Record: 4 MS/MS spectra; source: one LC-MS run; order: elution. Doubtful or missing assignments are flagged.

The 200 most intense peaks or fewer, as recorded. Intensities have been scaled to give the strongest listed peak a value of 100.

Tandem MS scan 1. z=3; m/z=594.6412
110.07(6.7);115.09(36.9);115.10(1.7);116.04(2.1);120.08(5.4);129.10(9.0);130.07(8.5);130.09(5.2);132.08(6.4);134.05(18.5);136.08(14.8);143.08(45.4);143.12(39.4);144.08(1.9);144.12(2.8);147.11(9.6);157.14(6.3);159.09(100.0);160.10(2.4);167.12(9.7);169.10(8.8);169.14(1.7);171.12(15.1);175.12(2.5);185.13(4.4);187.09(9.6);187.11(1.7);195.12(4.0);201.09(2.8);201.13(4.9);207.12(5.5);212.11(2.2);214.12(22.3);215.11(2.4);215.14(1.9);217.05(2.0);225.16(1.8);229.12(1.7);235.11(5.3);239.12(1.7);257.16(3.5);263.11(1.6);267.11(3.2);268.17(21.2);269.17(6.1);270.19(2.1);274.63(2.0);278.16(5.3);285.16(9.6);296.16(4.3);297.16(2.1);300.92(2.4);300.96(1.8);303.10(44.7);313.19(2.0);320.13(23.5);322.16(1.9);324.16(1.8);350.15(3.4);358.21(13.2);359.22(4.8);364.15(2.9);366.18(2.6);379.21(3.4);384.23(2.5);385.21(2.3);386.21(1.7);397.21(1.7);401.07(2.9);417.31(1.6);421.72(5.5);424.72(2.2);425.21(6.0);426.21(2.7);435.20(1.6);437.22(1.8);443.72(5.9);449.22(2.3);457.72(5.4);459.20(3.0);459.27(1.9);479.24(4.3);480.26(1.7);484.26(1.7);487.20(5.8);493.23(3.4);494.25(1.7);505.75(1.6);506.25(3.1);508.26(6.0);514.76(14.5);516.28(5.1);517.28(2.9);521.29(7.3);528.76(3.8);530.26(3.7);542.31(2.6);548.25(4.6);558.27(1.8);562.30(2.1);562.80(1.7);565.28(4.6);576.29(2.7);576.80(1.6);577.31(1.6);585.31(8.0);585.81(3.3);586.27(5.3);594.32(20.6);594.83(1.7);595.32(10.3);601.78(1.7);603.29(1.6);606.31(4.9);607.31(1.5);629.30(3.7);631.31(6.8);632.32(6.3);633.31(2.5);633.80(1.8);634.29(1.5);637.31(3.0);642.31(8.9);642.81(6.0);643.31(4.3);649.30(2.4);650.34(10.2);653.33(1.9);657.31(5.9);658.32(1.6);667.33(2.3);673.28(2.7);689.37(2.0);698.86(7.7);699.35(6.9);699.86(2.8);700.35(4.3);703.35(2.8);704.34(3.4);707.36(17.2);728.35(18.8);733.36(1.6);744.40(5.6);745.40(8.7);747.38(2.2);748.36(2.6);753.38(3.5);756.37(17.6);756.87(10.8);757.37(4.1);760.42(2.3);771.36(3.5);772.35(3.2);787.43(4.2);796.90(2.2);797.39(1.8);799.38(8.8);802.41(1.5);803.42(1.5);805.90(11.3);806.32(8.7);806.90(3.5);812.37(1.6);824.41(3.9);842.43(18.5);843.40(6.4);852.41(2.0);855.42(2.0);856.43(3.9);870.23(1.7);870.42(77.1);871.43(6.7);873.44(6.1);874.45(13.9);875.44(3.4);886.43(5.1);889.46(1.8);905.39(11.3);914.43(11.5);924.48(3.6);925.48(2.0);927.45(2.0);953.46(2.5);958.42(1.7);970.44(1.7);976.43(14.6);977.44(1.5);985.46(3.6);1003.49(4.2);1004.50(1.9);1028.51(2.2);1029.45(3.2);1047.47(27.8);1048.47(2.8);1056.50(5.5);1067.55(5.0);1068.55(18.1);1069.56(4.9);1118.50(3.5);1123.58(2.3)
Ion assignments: immonium H = 110.07; y1-H2O = 129.10; y1-NH3 = 130.09; a2 = 143.12; a2 isotope = 144.12; y1 = 147.11; b2 = 171.12; b3 = 270.19; y2 = 278.16; b4 = 385.21; y10^2+ = 562.30; y10^2+ isotope = 562.80; y11-H2O^2+ = 633.31; y11-NH3^2+ = 633.80; y11-NH3^2+ isotope = 634.29; y11^2+ = 642.31; y11^2+ isotope = 642.81; y11^2+ 2nd isotope = 643.31; y12^2+ = 698.86; y12^2+ isotope = 699.35; y12^2+ 2nd isotope = 699.86; y13^2+ = 756.37; y13^2+ isotope = 756.87; y13^2+ 2nd isotope = 757.37; y7 = 787.43; y14-H2O^2+ = 796.90; y14-NH3^2+ = 797.39; y14^2+ = 805.90; y8 = 924.48; y8 isotope = 925.48; y10 = 1123.58
Interpretation: GIVDIC[+57.0215]AQHHGTTLMK as its M+1 isotope (confidence 0.90)

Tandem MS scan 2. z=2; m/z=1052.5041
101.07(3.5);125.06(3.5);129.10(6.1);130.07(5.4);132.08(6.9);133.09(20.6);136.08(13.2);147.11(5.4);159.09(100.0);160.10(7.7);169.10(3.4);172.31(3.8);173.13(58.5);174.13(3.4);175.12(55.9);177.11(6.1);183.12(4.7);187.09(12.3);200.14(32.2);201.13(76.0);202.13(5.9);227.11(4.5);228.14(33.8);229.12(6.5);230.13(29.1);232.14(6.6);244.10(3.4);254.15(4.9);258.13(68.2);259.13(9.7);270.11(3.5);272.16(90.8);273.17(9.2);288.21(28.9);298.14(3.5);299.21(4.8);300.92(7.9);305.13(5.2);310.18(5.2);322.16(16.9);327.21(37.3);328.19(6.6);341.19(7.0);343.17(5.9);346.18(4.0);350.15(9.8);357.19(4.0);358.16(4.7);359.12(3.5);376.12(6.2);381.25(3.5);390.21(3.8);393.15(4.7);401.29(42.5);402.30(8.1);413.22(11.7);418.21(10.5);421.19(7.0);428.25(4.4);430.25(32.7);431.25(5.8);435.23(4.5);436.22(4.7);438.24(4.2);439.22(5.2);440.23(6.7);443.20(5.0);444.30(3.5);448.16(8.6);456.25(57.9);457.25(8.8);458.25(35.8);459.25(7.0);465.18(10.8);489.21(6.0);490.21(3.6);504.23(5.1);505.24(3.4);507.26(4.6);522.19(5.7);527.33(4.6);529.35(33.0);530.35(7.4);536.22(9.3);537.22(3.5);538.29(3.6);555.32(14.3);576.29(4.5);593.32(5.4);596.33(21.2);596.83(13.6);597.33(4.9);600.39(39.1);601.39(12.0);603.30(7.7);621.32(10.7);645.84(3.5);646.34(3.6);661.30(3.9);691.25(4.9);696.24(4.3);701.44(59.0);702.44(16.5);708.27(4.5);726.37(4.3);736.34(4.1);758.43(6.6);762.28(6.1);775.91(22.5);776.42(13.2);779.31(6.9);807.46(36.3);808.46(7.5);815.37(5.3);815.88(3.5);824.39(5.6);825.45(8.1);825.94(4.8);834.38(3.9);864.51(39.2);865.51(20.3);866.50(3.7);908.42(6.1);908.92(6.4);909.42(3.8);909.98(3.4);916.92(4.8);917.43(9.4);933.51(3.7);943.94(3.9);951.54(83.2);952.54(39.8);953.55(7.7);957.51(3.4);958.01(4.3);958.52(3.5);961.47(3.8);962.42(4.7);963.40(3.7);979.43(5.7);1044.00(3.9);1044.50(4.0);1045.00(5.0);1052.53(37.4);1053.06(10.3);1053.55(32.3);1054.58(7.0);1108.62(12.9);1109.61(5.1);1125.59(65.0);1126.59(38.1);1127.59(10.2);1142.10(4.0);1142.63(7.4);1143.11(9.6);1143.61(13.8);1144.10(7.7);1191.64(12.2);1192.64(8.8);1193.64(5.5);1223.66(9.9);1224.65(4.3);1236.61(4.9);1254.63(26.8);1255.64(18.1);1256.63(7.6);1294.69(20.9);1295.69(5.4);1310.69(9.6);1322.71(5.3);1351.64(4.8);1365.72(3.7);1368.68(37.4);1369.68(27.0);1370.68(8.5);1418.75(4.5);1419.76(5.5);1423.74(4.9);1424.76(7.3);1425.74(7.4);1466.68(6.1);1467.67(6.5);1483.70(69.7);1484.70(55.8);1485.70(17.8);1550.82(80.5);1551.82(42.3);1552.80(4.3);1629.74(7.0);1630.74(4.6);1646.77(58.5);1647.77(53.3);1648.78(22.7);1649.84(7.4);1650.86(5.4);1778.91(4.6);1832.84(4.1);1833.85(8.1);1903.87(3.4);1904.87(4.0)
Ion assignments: immonium Q = 101.07; immonium Y = 136.08; immonium W = 159.09; immonium W isotope = 160.10; a2 = 173.13; a2 isotope = 174.13; y1 = 175.12; b2-H2O = 183.12; b2 = 201.13; b2 isotope = 202.13; b3-H2O = 254.15; b3 = 272.16; b3 isotope = 273.17; internal-DNE = 359.12; internal-YDN = 393.15; internal-AWY = 421.19; a4 = 430.25; a4 isotope = 431.25; b4-H2O = 440.23; b4 = 458.25; b4 isotope = 459.25; internal-WYD = 465.18; internal-YDNE = 522.19; internal-AWYD = 536.22; internal-AWYD isotope = 537.22; a5 = 593.32; b5-H2O = 603.30; b5 = 621.32; b6 = 736.34; y13-NH3^2+ = 815.37; y13-NH3^2+ isotope = 815.88; y14-NH3^2+ = 908.42; y14-NH3^2+ isotope = 908.92; y14-NH3^2+ 2nd isotope = 909.42; y14^2+ = 916.92; y14^2+ isotope = 917.43; y15-NH3^2+ = 943.94; b8 = 979.43; precursor-NH3^2+ = 1044.00; precursor-NH3^2+ isotope = 1044.50; precursor-NH3^2+ 2nd isotope = 1045.00; y9 = 1125.59; y9 isotope = 1126.59; y9 2nd isotope = 1127.59; y10-H2O = 1236.61; y10 = 1254.63; y10 isotope = 1255.64; y10 2nd isotope = 1256.63; y11-NH3 = 1351.64; y11 = 1368.68; y11 isotope = 1369.68; y11 2nd isotope = 1370.68; y12-NH3 = 1466.68; y12-NH3 isotope = 1467.67; y12 = 1483.70; y12 isotope = 1484.70; y12 2nd isotope = 1485.70; y13-NH3 = 1629.74; y13-NH3 isotope = 1630.74; y13 = 1646.77; y13 isotope = 1647.77; y13 2nd isotope = 1648.78; y14 = 1832.84; y14 isotope = 1833.85; y15 = 1903.87; y15 isotope = 1904.87
Interpretation: TVAWYDNEM[+57.0215]SYTAQLVR (confidence 0.60); none of these (confidence 0.40)

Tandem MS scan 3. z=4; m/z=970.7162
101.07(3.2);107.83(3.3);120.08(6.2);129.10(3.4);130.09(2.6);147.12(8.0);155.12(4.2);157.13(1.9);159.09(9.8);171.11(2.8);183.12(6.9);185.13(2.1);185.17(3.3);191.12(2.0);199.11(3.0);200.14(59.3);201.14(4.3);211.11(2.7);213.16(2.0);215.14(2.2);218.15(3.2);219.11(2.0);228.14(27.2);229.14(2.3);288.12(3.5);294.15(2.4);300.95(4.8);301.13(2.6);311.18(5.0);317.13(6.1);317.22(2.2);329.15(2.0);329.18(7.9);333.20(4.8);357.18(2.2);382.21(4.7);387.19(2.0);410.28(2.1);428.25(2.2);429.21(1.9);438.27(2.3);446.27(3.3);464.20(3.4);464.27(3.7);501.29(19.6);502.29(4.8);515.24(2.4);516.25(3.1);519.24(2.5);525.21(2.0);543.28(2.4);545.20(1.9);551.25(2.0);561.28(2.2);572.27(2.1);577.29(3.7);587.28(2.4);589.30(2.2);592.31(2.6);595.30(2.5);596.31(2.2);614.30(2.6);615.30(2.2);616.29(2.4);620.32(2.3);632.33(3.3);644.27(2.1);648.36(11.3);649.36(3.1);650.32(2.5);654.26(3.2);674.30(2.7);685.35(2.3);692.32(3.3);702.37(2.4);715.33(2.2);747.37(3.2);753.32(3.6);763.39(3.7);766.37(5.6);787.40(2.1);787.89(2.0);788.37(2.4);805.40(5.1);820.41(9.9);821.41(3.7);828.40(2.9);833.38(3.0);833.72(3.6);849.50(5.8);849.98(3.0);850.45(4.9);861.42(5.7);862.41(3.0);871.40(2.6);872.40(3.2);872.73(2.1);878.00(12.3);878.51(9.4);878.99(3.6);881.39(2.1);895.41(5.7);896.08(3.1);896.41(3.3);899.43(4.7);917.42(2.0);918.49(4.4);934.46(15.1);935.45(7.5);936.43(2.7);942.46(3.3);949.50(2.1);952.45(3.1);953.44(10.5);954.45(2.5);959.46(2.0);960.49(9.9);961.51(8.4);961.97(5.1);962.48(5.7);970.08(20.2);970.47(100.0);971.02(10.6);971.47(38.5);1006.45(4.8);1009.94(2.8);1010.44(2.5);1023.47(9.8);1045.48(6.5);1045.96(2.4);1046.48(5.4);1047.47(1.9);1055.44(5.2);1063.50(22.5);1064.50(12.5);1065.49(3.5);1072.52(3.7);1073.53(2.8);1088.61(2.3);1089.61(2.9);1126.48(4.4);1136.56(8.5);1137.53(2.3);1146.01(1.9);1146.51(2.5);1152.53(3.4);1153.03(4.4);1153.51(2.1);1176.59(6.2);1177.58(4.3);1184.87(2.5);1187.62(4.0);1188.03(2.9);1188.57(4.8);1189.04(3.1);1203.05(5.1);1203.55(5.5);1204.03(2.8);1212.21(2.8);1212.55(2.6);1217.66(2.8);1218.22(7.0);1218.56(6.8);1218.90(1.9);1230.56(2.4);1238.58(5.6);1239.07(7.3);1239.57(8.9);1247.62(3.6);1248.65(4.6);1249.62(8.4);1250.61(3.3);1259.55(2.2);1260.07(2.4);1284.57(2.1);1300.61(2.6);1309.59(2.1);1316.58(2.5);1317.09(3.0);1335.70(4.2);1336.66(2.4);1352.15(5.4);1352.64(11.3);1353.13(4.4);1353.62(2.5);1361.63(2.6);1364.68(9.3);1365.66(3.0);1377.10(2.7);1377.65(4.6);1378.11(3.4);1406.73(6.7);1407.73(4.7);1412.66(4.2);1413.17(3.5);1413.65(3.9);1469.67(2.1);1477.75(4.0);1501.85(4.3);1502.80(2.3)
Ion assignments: immonium Q = 101.07; immonium F = 120.08; y1-H2O = 129.10; y1-NH3 = 130.09; y1 = 147.12; internal-IA-CO = 157.13; immonium W = 159.09; internal-VA = 171.11; internal-IA = 185.13; a2 = 200.14; a2 isotope = 201.14; b2-NH3 = 211.11; internal-LT = 215.14; b2 = 228.14; b2 isotope = 229.14; internal-TAD = 288.12; b3-H2O = 311.18; b3 = 329.18; y2 = 333.20; b4-H2O = 382.21; internal-TADV = 387.19; internal-NPDH = 464.20; y4 = 501.29; y4 isotope = 502.29; y5 = 648.36; y5 isotope = 649.36; b7 = 685.35; y6 = 763.39; y7 = 820.41; y7 isotope = 821.41; y23^3+ = 899.43; y8-NH3 = 917.42; y8 = 934.46; y8 isotope = 935.45; b9 = 942.46; precursor^4+ = 970.47; y9-H2O = 1045.48; y9-H2O isotope = 1046.48; y9 = 1063.50; y9 isotope = 1064.50; y10 = 1176.59; y11 = 1247.62; b25^2+ = 1352.15; b25^2+ isotope = 1352.64; b25^2+ 2nd isotope = 1353.13; y25^2+ = 1412.66; y25^2+ isotope = 1413.17
Interpretation: NLTADVAEQIAGENPDHHTEDLFNAIENGDFPAWK as its M+1 isotope (confidence 0.75); NLTADVAEQIAGEN[+0.9840]PDHHTEDLFNAIENGDFPAWK (confidence 0.05); NLTADVAEQIAGENPDHHTEDLFN[+0.9840]AIENGDFPAWK (confidence 0.05)
The 1 Da shift has two readings: isotope or deamidation.

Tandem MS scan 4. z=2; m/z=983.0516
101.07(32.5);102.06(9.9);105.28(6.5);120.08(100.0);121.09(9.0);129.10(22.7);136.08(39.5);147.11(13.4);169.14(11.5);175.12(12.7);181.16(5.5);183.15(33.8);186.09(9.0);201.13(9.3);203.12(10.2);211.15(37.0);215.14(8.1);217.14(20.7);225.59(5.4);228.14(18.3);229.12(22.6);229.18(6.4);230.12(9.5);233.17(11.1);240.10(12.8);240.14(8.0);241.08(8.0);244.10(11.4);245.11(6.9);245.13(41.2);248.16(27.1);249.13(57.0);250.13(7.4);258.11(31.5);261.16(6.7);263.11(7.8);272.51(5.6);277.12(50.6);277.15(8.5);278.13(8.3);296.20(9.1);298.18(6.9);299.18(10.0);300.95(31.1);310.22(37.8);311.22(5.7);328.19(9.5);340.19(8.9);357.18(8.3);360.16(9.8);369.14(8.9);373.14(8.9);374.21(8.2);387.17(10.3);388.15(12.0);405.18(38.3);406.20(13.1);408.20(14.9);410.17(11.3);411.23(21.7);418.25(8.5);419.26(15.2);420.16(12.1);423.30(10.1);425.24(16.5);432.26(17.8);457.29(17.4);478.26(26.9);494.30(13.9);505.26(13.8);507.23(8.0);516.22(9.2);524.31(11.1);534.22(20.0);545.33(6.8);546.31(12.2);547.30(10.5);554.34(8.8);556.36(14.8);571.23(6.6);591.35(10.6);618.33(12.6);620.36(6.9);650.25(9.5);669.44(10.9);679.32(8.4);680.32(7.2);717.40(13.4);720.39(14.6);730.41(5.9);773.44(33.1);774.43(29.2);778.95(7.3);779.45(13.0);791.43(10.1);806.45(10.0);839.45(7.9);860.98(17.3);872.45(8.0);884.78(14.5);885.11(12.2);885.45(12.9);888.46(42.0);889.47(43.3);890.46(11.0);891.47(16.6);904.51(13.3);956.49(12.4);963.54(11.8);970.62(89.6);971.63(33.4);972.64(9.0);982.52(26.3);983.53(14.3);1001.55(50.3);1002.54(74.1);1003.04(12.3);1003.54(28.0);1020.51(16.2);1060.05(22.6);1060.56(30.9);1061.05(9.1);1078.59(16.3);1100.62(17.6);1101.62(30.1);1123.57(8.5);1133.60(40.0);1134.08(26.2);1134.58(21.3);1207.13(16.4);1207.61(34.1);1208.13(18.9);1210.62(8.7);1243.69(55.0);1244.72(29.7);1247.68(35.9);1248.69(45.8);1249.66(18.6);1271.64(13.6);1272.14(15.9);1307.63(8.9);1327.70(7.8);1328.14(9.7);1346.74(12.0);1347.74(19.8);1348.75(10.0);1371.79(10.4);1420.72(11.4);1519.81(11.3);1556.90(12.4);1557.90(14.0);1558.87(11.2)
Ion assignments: immonium F = 120.08; immonium F isotope = 121.09; immonium Y = 136.08; y1 = 175.12; a2 = 217.14; internal-GVA = 228.14; b2 = 245.13; internal-PIV = 310.22; internal-PIV isotope = 311.22; internal-VLN[+0.9840] = 328.19; internal-YPI = 374.21; b3 = 408.20; y4 = 432.26; internal-PIVF = 457.29; b4 = 505.26; y5 = 546.31; internal-PIVFV = 556.36; b5 = 618.33; internal-PIVFVL = 669.44; b6 = 717.40; y8 = 773.44; y15^2+ = 778.95; y15^2+ isotope = 779.45; y9 = 888.46; y9 isotope = 889.47; b8 = 963.54; y10 = 1001.55; y11 = 1100.62; y11 isotope = 1101.62; y12 = 1247.68; b11 = 1248.69; y13 = 1346.74; b12 = 1347.74; b12 isotope = 1348.75; y15 = 1556.90; y15 isotope = 1557.90
Interpretation: LMYPIVFVLN[+0.9840]GVANGISR as its M+1 isotope (confidence 0.75); LMYPIVFVLNGVAN[+0.9840]GISR as its M+1 isotope (confidence 0.05); none of these (confidence 0.20)

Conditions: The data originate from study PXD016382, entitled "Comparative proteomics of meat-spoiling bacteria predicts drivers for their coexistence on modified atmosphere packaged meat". Experimental condition: material: bacterial cells; medium: meat simulation medium; time: exponential growth phase. Enzyme used for proteolysis: trypsin. Run on Q Exactive HF-X, fragmented with HCD.